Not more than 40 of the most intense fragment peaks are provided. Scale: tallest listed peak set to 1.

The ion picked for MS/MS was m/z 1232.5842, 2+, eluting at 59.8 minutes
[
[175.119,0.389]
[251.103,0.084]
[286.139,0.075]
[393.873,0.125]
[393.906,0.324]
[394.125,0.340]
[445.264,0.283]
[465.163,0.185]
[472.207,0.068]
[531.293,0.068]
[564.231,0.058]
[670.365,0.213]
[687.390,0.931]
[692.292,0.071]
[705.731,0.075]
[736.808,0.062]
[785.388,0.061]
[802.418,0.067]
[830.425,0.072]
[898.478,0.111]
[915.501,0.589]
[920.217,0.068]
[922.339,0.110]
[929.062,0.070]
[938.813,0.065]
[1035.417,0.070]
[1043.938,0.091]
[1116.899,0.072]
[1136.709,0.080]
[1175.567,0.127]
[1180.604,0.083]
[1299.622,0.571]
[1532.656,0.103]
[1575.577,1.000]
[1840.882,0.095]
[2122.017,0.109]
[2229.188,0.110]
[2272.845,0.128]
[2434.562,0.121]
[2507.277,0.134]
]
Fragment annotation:
* 175.119 = y1
* 445.264 = y3
* 687.390 = y5
* 802.418 = y6
* 915.501 = y7
* 394.125 = b3
* 465.163 = b4
* 564.231 = b5
* 692.292 = b7
* 922.339 = b9
* 670.365 = y5-NH3
* 785.388 = y6-NH3
* 898.478 = y7-NH3
* 1299.622 = y11-NH3
* 251.103 = a2
* 286.139 = int DAV
* 472.207 = int DLEN
Potential peptides:
  DYDAVGADDIIGQTDIDLENRR (0.99)
PTMs: none; Chemical formula: C102H162N30O41; Explained intensity: 56%; Bond coverage: 10 of 21; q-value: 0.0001; Measured neutral mass: 2463.154 Da; Order taken from the database: D1-D3, G6-A7, I10-D15, L18-E19, N20-R21

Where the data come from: Sample: Schistosoma mansoni. Experimental condition: material: esophageal fragment; time: adult, 45 days after mouse infection. Digest: trypsin.